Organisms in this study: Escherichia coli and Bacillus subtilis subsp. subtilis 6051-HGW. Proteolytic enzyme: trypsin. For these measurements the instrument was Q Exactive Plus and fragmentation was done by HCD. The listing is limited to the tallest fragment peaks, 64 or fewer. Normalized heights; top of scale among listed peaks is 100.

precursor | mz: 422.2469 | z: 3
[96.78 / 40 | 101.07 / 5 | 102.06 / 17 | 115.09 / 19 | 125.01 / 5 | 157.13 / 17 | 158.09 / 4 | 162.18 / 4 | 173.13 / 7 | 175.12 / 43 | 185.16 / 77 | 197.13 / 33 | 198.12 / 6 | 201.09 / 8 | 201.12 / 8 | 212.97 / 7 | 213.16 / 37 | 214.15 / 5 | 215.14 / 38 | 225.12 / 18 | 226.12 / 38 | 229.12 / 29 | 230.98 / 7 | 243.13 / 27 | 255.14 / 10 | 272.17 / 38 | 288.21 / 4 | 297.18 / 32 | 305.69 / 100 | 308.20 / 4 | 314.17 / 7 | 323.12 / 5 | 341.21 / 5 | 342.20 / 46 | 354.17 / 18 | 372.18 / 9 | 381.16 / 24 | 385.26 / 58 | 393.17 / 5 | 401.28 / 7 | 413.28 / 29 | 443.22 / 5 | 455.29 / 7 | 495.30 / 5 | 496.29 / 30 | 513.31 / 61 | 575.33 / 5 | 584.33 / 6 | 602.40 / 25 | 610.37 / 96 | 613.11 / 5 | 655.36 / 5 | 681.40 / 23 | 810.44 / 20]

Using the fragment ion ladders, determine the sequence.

Precursor m/z 422.2469 at 3+ works out to 1263.719 Da neutral mass.

Here is the y series, read from the C-terminus and starting from water plus a proton (19.018):
y1 175.12: +156.10 = R
y2 272.17: +97.05 = P
y3 385.26: +113.09 = L/I
y4 513.31: +128.05 = Q
y5 610.37: +97.06 = P
y6 681.40: +71.03 = A
y7 810.44: +129.04 = E
Gap from the last y ion to MH+: 454.29 = an unresolved gap

From the N-terminus, the b series, with one proton (1.007) as its origin:
b2 213.16: +212.15 = a gap that could be L/I + V
b3 342.20: +129.04 = E
b4 455.29: +113.09 = L/I
b5 584.33: +129.04 = E
b6 655.36: +71.03 = A

Putting the steps together: [212.15 Da]ELEAPQLPR. This is not a full sequence. Mass does not tell L from I, so L stands for either.

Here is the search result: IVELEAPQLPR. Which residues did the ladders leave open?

- IV: calculated 212.152, observed 212.15
Whole peptide: calculated 1263.719 Da, measured 1263.719.

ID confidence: 99%
Fragment matches: 175.12 is y1 | 272.17 is y2 | 385.26 is y3 | 513.31 is y4 | 610.37 is y5 | 305.69 is y5 2+ | 681.40 is y6 | 341.21 is y6 2+ | 810.44 is y7 | 213.16 is b2 | 342.20 is b3 | 455.29 is b4 | 584.33 is b5 | 655.36 is b6 | 158.09 is y1-NH3 | 255.14 is y2-NH3 | 495.30 is y4-H2O | 496.29 is y4-NH3 | 297.18 is y5-NH3 2+ | 185.16 is a2 | 198.12 is int(PQ-CO) | 201.09 is int(EA) | 201.12 is int(VE-CO) | 215.14 is int(EL-CO) | 225.12 is int(EL-H2O) | 226.12 is int(PQ) | 229.12 is int(VE) | 243.13 is int(EL) | 314.17 is int(LEA) | 354.17 is int(ELE-H2O) | 372.18 is int(ELE) | 443.22 is int(ELEA) | 101.07 is Imm-Q | 102.06 is Imm-E